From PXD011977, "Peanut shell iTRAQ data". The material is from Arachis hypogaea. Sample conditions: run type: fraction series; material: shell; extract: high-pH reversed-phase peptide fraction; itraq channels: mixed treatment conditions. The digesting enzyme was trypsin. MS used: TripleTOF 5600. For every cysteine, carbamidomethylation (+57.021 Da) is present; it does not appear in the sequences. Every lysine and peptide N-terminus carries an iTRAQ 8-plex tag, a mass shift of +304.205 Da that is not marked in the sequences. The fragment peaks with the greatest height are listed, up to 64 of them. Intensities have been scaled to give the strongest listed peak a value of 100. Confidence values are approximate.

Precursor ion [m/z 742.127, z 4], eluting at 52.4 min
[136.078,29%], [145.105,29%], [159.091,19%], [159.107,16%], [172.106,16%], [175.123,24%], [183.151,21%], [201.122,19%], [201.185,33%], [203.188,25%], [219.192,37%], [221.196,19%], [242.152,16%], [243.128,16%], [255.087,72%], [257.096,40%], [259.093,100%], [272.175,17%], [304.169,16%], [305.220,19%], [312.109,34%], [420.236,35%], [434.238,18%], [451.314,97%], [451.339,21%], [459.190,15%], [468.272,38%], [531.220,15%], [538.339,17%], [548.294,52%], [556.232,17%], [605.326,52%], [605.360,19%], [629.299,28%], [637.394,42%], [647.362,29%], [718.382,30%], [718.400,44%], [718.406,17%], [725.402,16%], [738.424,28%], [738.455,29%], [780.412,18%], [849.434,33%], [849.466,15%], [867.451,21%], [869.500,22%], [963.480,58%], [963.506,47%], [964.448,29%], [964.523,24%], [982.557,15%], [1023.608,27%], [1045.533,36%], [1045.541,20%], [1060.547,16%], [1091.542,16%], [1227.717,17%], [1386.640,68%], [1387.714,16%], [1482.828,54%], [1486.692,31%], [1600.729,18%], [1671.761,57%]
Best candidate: YHPEVDPDEVN(deam)ALAQLMTWK
Estimated confidence: 85%
Competing matches: YHPEVDPDEVNALAQLMTWK via the M+1 peak [5%]
A deamidated peptide is hard to tell from a heavier isotope of the unmodified one.
Modifications: deamidation on N11
Molecular formula: C120[13C]14H205N31[15N]2O40S
Cleavages seen: 10 of 19
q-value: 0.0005
Precursor neutral mass: 2964.479 Da
What each peak is (best match):
[136.078,29%] <imm Y>, [145.105,29%] <unassigned>, [159.091,19%] <imm W>, [159.107,16%] <unassigned>, [172.106,16%] <unassigned>, [175.123,24%] <unassigned>, [183.151,21%] <unassigned>, [201.122,19%] <unassigned>, [201.185,33%] <unassigned>, [203.188,25%] <unassigned>, [219.192,37%] <unassigned>, [221.196,19%] <unassigned>, [242.152,16%] <unassigned>, [243.128,16%] <unassigned>, [255.087,72%] <unassigned>, [257.096,40%] <unassigned>, [259.093,100%] <unassigned>, [272.175,17%] <unassigned>, [304.169,16%] <unassigned>, [305.220,19%] <unassigned>, [312.109,34%] <unassigned>, [420.236,35%] <unassigned>, [434.238,18%] <unassigned>, [451.314,97%] <y1>, [451.339,21%] <unassigned>, [459.190,15%] <unassigned>, [468.272,38%] <b1>, [531.220,15%] <unassigned>, [538.339,17%] <unassigned>, [548.294,52%] <unassigned>, [556.232,17%] <unassigned>, [605.326,52%] <b2>, [605.360,19%] <unassigned>, [629.299,28%] <b8++>, [637.394,42%] <y2>, [647.362,29%] <unassigned>, [718.382,30%] <unassigned>, [718.400,44%] <unassigned>, [718.406,17%] <unassigned>, [725.402,16%] <unassigned>, [738.424,28%] <unassigned>, [738.455,29%] <unassigned>, [780.412,18%] <unassigned>, [849.434,33%] <unassigned>, [849.466,15%] <unassigned>, [867.451,21%] <unassigned>, [869.500,22%] <unassigned>, [963.480,58%] <unassigned>, [963.506,47%] <unassigned>, [964.448,29%] <unassigned>, [964.523,24%] <unassigned>, [982.557,15%] <y5>, [1023.608,27%] <unassigned>, [1045.533,36%] <b6>, [1045.541,20%] <unassigned>, [1060.547,16%] <unassigned>, [1091.542,16%] <unassigned>, [1227.717,17%] <unassigned>, [1386.640,68%] <b9>, [1387.714,16%] <unassigned>, [1482.828,54%] <unassigned>, [1486.692,31%] <unassigned>, [1600.729,18%] <b11>, [1671.761,57%] <b12>